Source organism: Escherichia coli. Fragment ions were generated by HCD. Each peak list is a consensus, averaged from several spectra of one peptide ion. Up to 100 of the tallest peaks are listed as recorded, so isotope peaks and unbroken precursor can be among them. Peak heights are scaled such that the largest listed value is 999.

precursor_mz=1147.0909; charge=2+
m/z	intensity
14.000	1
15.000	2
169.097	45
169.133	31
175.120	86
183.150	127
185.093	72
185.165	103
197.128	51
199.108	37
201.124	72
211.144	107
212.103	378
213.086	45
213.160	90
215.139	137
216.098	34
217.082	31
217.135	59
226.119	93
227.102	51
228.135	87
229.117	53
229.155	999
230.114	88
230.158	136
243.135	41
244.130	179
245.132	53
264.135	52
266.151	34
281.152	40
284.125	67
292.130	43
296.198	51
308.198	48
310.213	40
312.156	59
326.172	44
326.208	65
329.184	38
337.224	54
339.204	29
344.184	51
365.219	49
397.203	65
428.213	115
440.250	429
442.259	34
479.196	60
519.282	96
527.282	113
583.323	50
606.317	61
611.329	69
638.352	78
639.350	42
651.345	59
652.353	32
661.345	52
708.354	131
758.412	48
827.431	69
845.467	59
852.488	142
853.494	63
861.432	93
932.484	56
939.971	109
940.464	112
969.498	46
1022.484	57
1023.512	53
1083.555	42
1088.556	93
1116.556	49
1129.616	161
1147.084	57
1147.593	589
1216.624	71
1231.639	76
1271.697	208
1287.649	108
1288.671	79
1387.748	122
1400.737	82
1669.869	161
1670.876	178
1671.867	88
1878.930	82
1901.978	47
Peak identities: 185.165 a2; 213.160 b2; 244.130 y2-H2O; 245.132 y2-H2O isotope; 296.198 b3-H2O; 519.282 y5; 661.345 y7; 861.432 y9; 939.971 y18++; 940.464 y18++ isotope; 1088.556 y11; 1147.084 precursor++; 1216.624 y12; 1287.649 y13; 1288.671 y13 isotope; 1400.737 y14; 1878.930 y18
Best hit: IVTTPAYM(ox)LAQNIAEAASGIDK 0.90
PTMs: oxidation on M8
Calculated monoisotopic mass: 2292.1671 Da
Matched intensity: 17%
Taxon: Escherichia coli
Residues whose order the peaks leave open: I1-V2, P5-M8, N12-I13, A14-E15, S18-K22